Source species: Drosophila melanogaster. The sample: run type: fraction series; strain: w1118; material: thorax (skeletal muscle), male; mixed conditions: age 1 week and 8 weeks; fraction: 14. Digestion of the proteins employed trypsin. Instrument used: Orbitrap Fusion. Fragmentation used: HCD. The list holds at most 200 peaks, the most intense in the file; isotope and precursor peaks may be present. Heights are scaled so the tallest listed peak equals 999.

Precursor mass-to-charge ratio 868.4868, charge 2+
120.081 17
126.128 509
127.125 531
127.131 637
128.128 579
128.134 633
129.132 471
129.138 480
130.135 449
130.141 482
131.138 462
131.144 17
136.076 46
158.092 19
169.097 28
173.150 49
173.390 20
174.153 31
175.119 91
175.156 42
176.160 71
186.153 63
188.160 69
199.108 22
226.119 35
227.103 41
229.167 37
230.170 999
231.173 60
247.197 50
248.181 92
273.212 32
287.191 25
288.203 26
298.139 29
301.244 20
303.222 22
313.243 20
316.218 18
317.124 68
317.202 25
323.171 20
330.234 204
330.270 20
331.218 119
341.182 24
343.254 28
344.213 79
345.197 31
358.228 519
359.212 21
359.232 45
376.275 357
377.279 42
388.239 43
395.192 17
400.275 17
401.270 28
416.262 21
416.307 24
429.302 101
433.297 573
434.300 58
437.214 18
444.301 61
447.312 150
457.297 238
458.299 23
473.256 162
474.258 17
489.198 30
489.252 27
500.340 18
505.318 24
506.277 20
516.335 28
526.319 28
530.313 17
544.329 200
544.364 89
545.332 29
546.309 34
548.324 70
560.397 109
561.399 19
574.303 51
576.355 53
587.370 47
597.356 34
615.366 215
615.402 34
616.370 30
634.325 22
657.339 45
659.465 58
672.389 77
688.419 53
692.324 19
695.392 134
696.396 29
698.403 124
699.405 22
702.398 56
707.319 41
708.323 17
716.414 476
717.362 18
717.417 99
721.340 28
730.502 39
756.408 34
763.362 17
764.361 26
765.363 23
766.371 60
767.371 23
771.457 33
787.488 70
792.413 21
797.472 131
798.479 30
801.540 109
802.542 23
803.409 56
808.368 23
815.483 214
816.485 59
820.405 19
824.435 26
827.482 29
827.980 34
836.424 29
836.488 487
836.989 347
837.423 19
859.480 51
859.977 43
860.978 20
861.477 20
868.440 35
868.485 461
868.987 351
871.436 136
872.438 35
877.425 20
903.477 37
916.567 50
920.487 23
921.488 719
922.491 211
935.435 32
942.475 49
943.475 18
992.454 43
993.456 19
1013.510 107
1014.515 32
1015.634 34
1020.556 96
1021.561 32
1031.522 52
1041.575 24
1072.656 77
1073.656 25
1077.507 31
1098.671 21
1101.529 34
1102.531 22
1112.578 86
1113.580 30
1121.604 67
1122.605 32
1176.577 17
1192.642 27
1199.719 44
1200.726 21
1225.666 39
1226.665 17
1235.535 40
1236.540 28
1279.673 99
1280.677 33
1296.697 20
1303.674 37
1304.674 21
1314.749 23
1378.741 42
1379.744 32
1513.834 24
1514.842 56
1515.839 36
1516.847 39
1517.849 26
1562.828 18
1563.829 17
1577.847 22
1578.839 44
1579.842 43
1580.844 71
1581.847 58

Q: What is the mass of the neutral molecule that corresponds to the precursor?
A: Applying (m/z − 1.00728) × 2 yields 1734.959 Da.

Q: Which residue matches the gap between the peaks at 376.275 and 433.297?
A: The spacing of 57.022 matches glycine (G), whose residue mass is 57.021.

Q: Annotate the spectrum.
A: intact tag 230.170, y6 921.488, tag reporter 127.131, tag reporter 128.134, tag reporter 128.128, y2 433.297, tag reporter 127.125, b1 358.228, tag reporter 126.128, tag reporter 130.141, tag reporter 129.138, b5 716.414, tag reporter 129.132, tag reporter 131.138, precursor++ 868.485, tag reporter 130.135, y1 376.275, precursor++ isotope 868.987, b2 457.297, b4 615.366, b6 815.483, y6 isotope 922.491, a1 330.234, b3 544.329, y4 695.392, b6-H2O 797.472, b5-H2O 698.403, a2 429.302, b5 isotope 717.417, y10 1279.673, y7 1020.556, a6 787.488, y3 548.324, y8 1121.604, intact tag isotope 231.173, b6 isotope 816.485, y2 isotope 434.300, a5 688.419, precursor-H2O++ 859.480, a4 587.370, b1 isotope 359.232, precursor-H2O++ isotope 859.977, y11 1378.741, y1 isotope 377.279, int(PE) 227.103, y6-H2O 903.477, b10 1303.674, b4-H2O 597.356, y10 isotope 1280.677, y11 isotope 1379.744, y7 isotope 1021.561, y8 isotope 1122.605, int(PEFD) 489.198, b6-H2O isotope 798.479, b4 isotope 616.370, y4 isotope 696.396, b3 isotope 545.332, a3 516.335, b3-H2O 526.319, y9 1192.642, y5 824.435, b8 1041.575, b2 isotope 458.299, int(PE-CO) 199.108, b5-H2O isotope 699.405, b10 isotope 1304.674, y3-H2O 530.313, immonium F 120.081, tag reporter 131.144

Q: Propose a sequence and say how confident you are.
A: [TMT6plex]-QVSATVPEFDGK[TMT6plex]
ID confidence: confident, 99%
Lower-ranked matches: none close

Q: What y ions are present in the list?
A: y1, y2, y3, y4, y5, y6, y7, y8, y9, y10 and y11.